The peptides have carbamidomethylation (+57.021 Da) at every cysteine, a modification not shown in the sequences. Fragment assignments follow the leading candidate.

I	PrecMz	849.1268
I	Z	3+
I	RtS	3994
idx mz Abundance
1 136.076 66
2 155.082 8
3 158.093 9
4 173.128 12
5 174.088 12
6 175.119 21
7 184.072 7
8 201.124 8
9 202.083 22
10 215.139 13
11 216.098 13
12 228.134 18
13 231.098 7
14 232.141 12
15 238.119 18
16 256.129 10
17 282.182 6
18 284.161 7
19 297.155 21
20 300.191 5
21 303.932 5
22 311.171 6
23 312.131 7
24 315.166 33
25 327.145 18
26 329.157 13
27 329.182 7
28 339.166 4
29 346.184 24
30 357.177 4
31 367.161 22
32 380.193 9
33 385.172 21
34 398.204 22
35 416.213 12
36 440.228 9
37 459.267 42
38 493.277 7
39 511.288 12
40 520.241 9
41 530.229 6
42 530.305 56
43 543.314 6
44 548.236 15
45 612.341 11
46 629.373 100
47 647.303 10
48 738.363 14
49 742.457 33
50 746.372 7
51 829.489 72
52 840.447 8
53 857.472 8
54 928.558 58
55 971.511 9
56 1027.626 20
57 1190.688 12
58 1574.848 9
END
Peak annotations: 175.119 (y1), 232.141 (y2), 346.184 (y3), 459.267 (y4), 530.305 (y5), 629.373 (y6), 742.457 (y7), 829.489 (y8), 928.558 (y9), 1027.626 (y10), 1190.688 (y11), 1574.848 (y15), 202.083 (b2), 315.166 (b3), 416.213 (b4), 857.472 (b8), 971.511 (b9), 158.093 (y1-NH3), 329.157 (y3-NH3), 184.072 (b2-H2O), 297.155 (b3-H2O), 398.204 (b4-H2O), 511.288 (b5-H2O), 612.341 (b6-H2O), 840.447 (b8-NH3), 174.088 (a2), 155.082 (internal PG), 173.128 (internal SI-CO), 201.124 (internal SI), 215.139 (internal IT), 216.098 (internal TN), 228.134 (internal NL), 231.098 (internal TE), 238.119 (internal PGT-H2O), 256.129 (internal PGT), 282.182 (internal VSI-H2O), 300.191 (internal VSI), 311.171 (internal LTN-H2O), 329.182 (internal LTN), 385.172 (internal PGTE), 548.236 (internal PGTEY), 647.303 (internal PGTEYV), 136.076 (immonium Y)
ID: NSITLTNLNPGTEYVVSIVALNGR
Estimated probability: 99%
Competing matches: nothing close
PTMs: none
Formula: C111H185N31O37
Calculated monoisotopic mass: 2544.3548 Da
Matched intensity: 87%
Cleavages seen: 16 of 23
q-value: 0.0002
Protein's organism: Equus caballus
Measured neutral mass: 2544.359 Da
Residues whose order the peaks leave open: N1-S2, L5-L8, P10-E13

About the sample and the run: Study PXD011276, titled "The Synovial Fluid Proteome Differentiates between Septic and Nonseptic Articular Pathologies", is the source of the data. The analysed material came from Equus caballus. The sample: material: synovial fluid; health: healthy; collection: post mortem, abattoir; extract: ProteoMiner low-abundance protein enrichment, on-bead tryptic digest. Proteins were subjected to digestion with trypsin. The mass spectrometer used for acquisition was Q Exactive.